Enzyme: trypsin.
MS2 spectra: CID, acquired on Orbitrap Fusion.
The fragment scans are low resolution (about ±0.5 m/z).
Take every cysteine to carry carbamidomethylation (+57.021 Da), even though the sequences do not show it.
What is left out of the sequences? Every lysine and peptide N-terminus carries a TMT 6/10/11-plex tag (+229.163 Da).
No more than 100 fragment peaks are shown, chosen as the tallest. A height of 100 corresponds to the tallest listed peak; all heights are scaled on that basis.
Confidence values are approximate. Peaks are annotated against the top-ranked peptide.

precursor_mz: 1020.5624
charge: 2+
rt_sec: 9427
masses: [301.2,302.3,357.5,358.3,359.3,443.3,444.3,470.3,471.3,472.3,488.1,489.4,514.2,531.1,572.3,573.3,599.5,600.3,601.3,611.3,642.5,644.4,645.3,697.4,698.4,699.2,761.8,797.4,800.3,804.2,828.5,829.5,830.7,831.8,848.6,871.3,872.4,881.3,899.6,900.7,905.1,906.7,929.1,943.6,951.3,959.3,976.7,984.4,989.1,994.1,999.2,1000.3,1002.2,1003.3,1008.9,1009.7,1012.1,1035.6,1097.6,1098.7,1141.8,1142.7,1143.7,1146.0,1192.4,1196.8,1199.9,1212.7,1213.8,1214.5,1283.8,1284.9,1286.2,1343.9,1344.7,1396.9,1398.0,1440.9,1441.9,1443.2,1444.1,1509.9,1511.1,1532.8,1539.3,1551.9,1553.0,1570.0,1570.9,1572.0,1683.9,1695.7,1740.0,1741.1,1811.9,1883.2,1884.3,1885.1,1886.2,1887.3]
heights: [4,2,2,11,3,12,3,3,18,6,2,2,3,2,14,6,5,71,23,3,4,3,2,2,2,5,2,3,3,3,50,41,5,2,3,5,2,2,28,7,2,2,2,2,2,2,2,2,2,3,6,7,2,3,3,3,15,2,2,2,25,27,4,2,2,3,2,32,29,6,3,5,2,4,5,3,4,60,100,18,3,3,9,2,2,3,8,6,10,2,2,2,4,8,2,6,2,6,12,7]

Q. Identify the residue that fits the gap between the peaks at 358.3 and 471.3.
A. Observed difference: 113.0. Matching residue: leucine or isoleucine (L/I). Residue mass: 113.1.

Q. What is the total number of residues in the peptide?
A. Residues: 17.

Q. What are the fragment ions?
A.
* 644.4 = y5
* 943.6 = y8
* 1141.8 = y10
* 1212.7 = y11
* 1343.9 = y12
* 1440.9 = y13
* 1570.0 = y14
* 1740.0 = y16
* 301.2 = b1
* 358.3 = b2
* 471.3 = b3
* 600.3 = b4
* 899.6 = b7
* 1097.6 = b9
* 1283.8 = b11
* 1396.9 = b12
* 1509.9 = b13
* 1551.9 = y14-H2O
* 443.3 = a3
* 572.3 = a4
* 828.5 = b6 or y7
* 359.3 = b2 13C
* 601.3 = b4 13C
* 645.3 = y5 13C
* 900.7 = b7 13C
* 1213.8 = y11 13C

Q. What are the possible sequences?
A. {"AGLEPMAPTDALLWLGR": "confident"}